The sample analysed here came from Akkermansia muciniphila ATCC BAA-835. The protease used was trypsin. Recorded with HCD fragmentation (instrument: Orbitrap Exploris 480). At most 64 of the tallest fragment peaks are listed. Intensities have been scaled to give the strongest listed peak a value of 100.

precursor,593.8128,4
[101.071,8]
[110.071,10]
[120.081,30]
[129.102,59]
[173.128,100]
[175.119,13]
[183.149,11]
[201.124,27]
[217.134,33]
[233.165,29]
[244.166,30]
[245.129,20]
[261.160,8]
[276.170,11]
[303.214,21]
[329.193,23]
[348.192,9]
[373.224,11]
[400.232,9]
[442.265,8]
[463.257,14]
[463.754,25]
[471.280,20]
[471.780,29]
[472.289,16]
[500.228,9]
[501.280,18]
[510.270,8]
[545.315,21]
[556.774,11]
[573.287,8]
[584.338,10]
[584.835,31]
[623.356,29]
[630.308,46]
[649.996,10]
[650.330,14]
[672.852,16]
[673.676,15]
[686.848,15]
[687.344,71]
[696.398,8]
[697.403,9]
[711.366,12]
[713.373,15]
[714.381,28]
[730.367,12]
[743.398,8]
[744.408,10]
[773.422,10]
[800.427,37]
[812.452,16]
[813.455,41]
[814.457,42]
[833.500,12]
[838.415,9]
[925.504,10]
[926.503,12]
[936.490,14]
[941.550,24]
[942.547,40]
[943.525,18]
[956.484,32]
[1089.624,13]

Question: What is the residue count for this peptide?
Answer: 21 residues long.

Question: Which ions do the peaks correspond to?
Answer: y1 +R (175.119) | y3 +PG (329.193) | y4 +A (400.232) | y5 +T (501.280) | y7 +GE (687.344) | y8 +L (800.427) | y17++ (956.484) | b2 +TV (201.124) | b3 +F (348.192) | b12++ (730.367) | b16++ (936.490) | a2 (173.128) | Imm-H (110.071) | Imm-F (120.081)

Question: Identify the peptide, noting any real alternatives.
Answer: TVFISFWRGHNNILGETAPGR (confidence 0.99)